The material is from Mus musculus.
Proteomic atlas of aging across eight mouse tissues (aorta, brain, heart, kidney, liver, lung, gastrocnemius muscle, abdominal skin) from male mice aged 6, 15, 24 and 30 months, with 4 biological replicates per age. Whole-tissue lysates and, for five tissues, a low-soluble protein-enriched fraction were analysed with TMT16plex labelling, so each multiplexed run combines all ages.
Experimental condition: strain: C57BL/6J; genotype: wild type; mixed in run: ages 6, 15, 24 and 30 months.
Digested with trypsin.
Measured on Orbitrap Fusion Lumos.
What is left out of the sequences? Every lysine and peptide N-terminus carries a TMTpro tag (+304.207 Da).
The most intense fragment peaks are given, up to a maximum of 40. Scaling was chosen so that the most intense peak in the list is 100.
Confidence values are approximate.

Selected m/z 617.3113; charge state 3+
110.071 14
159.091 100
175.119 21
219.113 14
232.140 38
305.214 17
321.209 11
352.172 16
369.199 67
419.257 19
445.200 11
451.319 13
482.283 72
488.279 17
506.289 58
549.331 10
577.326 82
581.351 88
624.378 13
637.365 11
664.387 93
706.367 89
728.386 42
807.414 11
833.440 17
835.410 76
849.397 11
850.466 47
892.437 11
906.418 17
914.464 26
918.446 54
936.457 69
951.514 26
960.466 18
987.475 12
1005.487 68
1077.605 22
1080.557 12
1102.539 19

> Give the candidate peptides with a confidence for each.
NSAEETWM(+15.99)VIHGR
Reliability: confident, 99%

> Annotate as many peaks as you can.
110.071 Imm-H, 159.091 Imm-W, 175.119 y1, 232.140 y2, 305.214 intact tag, 352.172 y3-NH3, 369.199 y3, 419.257 b1, 482.283 y4, 488.279 b2-H2O, 506.289 b2, 549.331 a3, 577.326 b3, 581.351 y5, 664.387 y6-CH4SO, 706.367 b4, 728.386 y6, 807.414 a5, 835.410 b5, 850.466 y7-CH4SO, 914.464 y7, 918.446 b6-H2O, 936.457 b6, 951.514 y8-CH4SO, 1080.557 y9-CH4SO

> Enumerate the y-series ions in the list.
y1, y2, y3, y4, y5, y6 and y7.

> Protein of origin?
Cytochrome b5 type B (Cyb5b, Q9CQX2), residues 32 to 44.